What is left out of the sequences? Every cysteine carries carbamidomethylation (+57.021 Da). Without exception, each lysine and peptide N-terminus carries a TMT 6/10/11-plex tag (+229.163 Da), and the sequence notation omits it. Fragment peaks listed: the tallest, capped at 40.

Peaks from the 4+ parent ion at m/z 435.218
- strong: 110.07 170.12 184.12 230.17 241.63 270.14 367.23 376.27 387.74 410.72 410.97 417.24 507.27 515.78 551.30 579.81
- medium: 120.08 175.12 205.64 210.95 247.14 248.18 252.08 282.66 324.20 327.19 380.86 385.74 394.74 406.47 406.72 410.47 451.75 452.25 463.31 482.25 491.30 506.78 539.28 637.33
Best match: HDGAQS[Phospho]WRDK
P(correct): 99%
Mods: phosphorylation on S6 | Formula: C66[13C]8H115N20[15N]2O24P | Backbone bonds with an ion: 7 of 9 | From protein: Terminal uridylyltransferase 7 (tut7, A0AC58JMP8) | Location: 93-102 | Taxon: Danio rerio | Neutral mass: 1736.843 Da | Order not fixed by the main ion series: A4-S6
Ions assigned:
* 270.14 = b(3)^2
* 110.07 = imm. H
* 230.17 = cleaved tag
* 515.78 = y(6)-H3PO4^2
* 184.12 = b(1)^2
* 241.63 = b(2)^2
* 376.27 = y(1)
* 367.23 = b(1)
* 410.72 = prec-H3PO4^4
* 579.81 = y(8)-H3PO4^2
* 551.30 = y(7)-H3PO4^2
* 417.24 = y(4)^2
* 410.97 = prec-H3PO4^4 isotope
* 539.28 = b(3)
* 491.30 = y(2)
* 452.25 = y(5)-H3PO4^2 isotope
* 451.75 = y(5)-H3PO4^2
* 324.20 = y(3)^2
* 482.25 = b(2)
* 637.33 = y(9)-H3PO4^2

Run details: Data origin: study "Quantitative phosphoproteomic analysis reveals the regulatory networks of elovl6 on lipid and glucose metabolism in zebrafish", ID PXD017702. The specimen is from Danio rerio. Experimental condition: material: liver; extract: IMAC phosphopeptide enrichment; tmt mix: wild type and elovl6 knockout livers. enzyme=trypsin. How were the spectra acquired? On Q Exactive Plus, using HCD.